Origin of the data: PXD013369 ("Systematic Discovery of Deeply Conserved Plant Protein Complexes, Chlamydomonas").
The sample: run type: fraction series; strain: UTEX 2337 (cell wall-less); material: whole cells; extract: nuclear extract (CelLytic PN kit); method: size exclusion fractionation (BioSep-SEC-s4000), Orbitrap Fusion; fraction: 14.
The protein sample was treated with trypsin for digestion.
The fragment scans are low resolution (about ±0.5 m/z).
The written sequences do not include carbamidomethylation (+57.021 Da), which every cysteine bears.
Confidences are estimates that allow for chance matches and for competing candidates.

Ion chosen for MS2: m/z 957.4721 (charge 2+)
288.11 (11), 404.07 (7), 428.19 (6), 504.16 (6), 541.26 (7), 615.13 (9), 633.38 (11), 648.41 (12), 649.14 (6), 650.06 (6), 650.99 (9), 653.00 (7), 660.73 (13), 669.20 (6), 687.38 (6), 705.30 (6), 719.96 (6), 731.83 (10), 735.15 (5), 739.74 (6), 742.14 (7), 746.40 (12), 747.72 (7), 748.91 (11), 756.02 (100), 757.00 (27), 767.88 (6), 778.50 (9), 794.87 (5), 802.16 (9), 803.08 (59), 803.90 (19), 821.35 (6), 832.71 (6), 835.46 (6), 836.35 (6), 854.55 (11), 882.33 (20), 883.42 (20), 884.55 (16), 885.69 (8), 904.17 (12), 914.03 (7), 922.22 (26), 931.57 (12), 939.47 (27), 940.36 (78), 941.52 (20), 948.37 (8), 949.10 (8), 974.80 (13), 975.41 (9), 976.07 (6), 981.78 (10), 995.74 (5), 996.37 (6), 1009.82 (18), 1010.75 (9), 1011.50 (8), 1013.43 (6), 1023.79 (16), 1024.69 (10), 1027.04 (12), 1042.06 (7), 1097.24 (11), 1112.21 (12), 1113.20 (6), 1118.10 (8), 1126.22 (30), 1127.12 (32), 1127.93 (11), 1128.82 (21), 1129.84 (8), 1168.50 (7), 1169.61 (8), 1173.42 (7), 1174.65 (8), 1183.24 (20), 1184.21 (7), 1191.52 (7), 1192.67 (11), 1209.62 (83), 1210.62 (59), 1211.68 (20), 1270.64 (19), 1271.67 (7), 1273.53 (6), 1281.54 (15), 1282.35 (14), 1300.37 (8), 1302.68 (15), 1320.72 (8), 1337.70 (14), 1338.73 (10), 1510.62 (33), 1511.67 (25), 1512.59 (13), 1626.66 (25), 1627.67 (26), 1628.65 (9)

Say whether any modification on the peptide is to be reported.
No, nothing to report.

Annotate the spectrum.
y2 at 288.11, y4 at 504.16, y5 at 633.38, y6 at 746.40, y10 at 1209.62, y11 at 1337.70, y13++ at 778.50, y16++ at 914.03, b7 at 705.30, b8 at 802.16, b11 at 1168.50, b12 at 1281.54, b15 at 1626.66, y10-H2O at 1191.52, b5-H2O at 428.19, b7-H2O at 687.38, b10-H2O at 1013.43, p-H2O++ at 948.37, y10 isotope at 1210.62, b12 isotope at 1282.35, y11 isotope at 1338.73, b15 isotope at 1627.67

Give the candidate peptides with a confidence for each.
SGTLSMQPTQHLETDLR
How sure: 0.99
Runners-up: none close

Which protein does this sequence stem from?
SRCR domain-containing protein (CHLRE_02g099050v5, A0A2K3E269), residues 739 to 755; number of other genes with the same peptide: 1.

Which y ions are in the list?
y2, y4, y5, y6, y10, y11, y13 and y16.

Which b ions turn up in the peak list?
b7, b8, b11, b12 and b15.